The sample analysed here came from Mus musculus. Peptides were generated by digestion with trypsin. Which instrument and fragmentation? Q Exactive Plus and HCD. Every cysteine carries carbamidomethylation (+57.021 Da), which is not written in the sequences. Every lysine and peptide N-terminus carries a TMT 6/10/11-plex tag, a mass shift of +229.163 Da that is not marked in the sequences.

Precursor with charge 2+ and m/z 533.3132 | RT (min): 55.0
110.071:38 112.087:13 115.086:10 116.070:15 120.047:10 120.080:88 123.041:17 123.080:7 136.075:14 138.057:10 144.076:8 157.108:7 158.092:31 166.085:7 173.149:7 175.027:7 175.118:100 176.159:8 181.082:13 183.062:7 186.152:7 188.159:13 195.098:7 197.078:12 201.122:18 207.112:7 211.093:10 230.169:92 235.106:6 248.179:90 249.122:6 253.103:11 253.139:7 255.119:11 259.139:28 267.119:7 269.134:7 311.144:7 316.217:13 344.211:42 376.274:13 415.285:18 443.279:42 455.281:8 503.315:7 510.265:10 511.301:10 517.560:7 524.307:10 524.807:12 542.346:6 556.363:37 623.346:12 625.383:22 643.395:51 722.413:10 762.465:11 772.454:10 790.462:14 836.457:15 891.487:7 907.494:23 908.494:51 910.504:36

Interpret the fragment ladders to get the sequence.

The precursor has m/z 533.3132 and charge 2+, which gives a neutral mass of 1064.612 Da.

y series, C-terminal end first, starting from the mass of water plus a proton (19.018):
y1 175.118: +156.100 = R
y ion 510.265: +335.147 = a gap, not read here
y ion 623.346: +113.081 = L/I
y ion 722.413: +99.067 = V
From: last y ion; to: whole peptide (MH+); difference: 343.21 = N with the terminal +229.16

b series, N-terminal end first, starting from the mass of a proton (1.007):
b1 344.211: +343.204 = N with the terminal +229.16
b2 443.279: +99.068 = V
b3 556.363: +113.084 = L/I
b4 643.395: +87.032 = S
b5 790.462: +147.067 = F
The whole peptide (MH+ - H2O) lies 257.15 above the last b ion, matching a gap that fits R + T (order open)

From b 790.462, y 175.118 and the neutral mass: 101.05 = T

The peptide matched here is NVLSFTR; its mass is calculated as 1064.618 Da. Caveat: nothing in these steps tells L from I.

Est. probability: 0.99
Peak annotations:
112.087	immonium R-NH3
120.080	immonium F
157.108	y(1)-H2O
158.092	y(1)-NH3
175.118	y(1)
201.122	internal LS
207.112	internal SF-CO
230.169	cleaved tag
235.106	internal SF
249.122	internal FT
259.139	y(2)-NH3
316.217	a(1)
344.211	b(1)
415.285	a(2)
443.279	b(2)
510.265	y(4)
524.307	prec-H2O 2+
524.807	prec-H2O 2+ isotope
556.363	b(3)
623.346	y(5)
625.383	b(4)-H2O
643.395	b(4)
722.413	y(6)
762.465	a(5)
772.454	b(5)-H2O
790.462	b(5)